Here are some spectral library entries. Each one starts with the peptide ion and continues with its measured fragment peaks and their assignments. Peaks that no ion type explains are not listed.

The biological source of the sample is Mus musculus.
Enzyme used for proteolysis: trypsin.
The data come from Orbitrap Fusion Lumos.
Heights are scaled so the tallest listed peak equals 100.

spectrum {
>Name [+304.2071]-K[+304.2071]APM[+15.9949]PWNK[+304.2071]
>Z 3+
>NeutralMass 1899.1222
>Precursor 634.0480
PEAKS
#1 305.214 76 [cleaved tag]
#2 451.319 100 [y1]
#3 565.362 54 [y2]
#4 709.521 24 [a1]
#5 737.515 48 [b1]
#6 751.438 12 [y3]
#7 780.557 19 [a2]
#8 808.552 16 [b2]
#9 848.493 75 [y4]
#10 988.641 21 [b4-CH4SO]
#11 1028.581 45 [y6-CH4SO]
#12 1052.639 20 [b4]
#13 1099.617 20 [y7-CH4SO]
}
Conf.: 0.99

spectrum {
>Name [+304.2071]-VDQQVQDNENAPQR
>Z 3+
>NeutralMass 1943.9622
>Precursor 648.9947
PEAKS
#1 112.087 5 [imm(R-NH3)]
#2 158.092 22 [y1-NH3]
#3 175.119 55 [y1]
#4 226.118 15 [internal PQ]
#5 228.134 5 [internal QV]
#6 244.092 26 [internal DQ]
#7 286.151 6 [y2-NH3]
#8 303.178 6 [y2]
#9 305.214 32 [cleaved tag]
#10 376.287 21 [a1]
#11 383.203 45 [y3-NH3]
#12 400.230 47 [y3]
#13 404.282 83 [b1]
#14 454.240 5 [y4-NH3]
#15 471.267 27 [y4]
#16 519.309 100 [b2]
#17 568.283 6 [y5-NH3]
#18 585.309 27 [y5]
#19 619.373 12 [a3]
#20 647.367 60 [b3]
#21 714.352 13 [y6]
#22 747.431 16 [a4]
#23 775.425 69 [b4]
#24 828.394 47 [y7]
#25 874.493 13 [b5]
#26 926.396 8 [y8-NH3]
#27 943.420 42 [y8]
#28 1053.469 8 [y9-H2O]
#29 1054.453 25 [y9-NH3]
#30 1071.479 49 [y9]
#31 1170.546 14 [y10]
}
Conf.: 0.99

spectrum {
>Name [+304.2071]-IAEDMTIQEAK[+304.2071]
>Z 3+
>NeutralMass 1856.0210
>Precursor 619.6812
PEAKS
#1 187.144 9 [internal TI-CO]
#2 215.138 5 [internal TI]
#3 242.149 4 [internal IQ]
#4 258.108 5 [internal QE]
#5 305.214 41 [cleaved tag]
#6 390.303 14 [a1]
#7 418.298 52 [b1]
#8 451.319 90 [y1]
#9 489.334 20 [b2]
#10 522.356 52 [y2]
#11 590.380 6 [a3]
#12 633.388 10 [y3-H2O]
#13 651.398 30 [y3]
#14 733.403 100 [b4]
#15 761.445 14 [y4-H2O]
#16 762.429 15 [y4-NH3]
#17 779.456 16 [y4]
#18 864.443 37 [b5]
#19 947.479 49 [b6-H2O]
#20 965.490 40 [b6]
}
Conf.: 0.99

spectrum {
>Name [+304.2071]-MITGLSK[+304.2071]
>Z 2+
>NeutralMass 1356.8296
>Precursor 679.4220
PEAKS
#1 171.112 4 [internal GL]
#2 305.214 59 [cleaved tag]
#3 408.259 35 [a1]
#4 436.254 100 [b1]
#5 451.319 77 [y1]
#6 521.343 13 [a2]
#7 538.351 32 [y2]
#8 549.338 37 [b2]
#9 650.386 23 [b3]
#10 651.435 10 [y3]
#11 689.395 5 [b4-H2O]
#12 707.407 32 [b4]
#13 708.456 23 [y4]
#14 792.496 17 [a5]
#15 809.503 28 [y5]
#16 820.491 28 [b5]
#17 907.521 9 [b6]
#18 922.586 16 [y6]
}
Conf.: 0.99